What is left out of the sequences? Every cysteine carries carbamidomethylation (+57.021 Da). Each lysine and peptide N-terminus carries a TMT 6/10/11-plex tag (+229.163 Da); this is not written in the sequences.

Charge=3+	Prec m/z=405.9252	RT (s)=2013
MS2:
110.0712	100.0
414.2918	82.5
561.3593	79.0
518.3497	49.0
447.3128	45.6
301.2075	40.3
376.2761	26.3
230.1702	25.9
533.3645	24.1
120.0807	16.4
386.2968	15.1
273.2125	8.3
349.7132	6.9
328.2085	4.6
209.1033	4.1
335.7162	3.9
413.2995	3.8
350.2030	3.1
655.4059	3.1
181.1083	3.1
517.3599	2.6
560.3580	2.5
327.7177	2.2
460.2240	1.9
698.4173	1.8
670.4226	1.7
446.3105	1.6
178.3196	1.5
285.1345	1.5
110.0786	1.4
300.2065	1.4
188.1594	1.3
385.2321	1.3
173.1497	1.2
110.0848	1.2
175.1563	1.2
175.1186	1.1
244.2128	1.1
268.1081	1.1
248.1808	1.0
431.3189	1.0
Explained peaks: 376.28 = y1 +K, 447.31 = y2 +A, 518.35 = y3 +A, 655.41 = y4 +H, 328.21 = y4(2+), 301.21 = b1 +A, 414.29 = b2 +L, 561.36 = b3 +F, 698.42 = b4 +H, 349.71 = b4(2+), 385.23 = b5(2+) +A, 273.21 = a1, 386.30 = a2, 533.36 = a3, 670.42 = a4, 181.11 = internal-HA-28, 209.10 = internal-HA, 285.13 = internal-FH, 110.07 = Imm-H, 120.08 = Imm-F, 230.17 = cleaved tag
Peptide: ALFHAAK
ID confidence: confident
Modifications: only the fixed ones | Molecular formula: C52[13C]8H96N12[15N]2O12 | Share of listed intensity explained: 94% | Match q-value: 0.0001 | Protein: Gamma-soluble NSF attachment protein (NAPG, Q99747) | Protein positions: 70-76 | Measured neutral mass: 1214.754 Da

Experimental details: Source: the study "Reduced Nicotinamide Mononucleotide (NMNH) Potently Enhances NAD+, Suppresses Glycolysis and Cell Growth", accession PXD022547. Taxon: Homo sapiens. Digestion was done with trypsin. Fragment spectra were generated by HCD and measured on Orbitrap Fusion Lumos.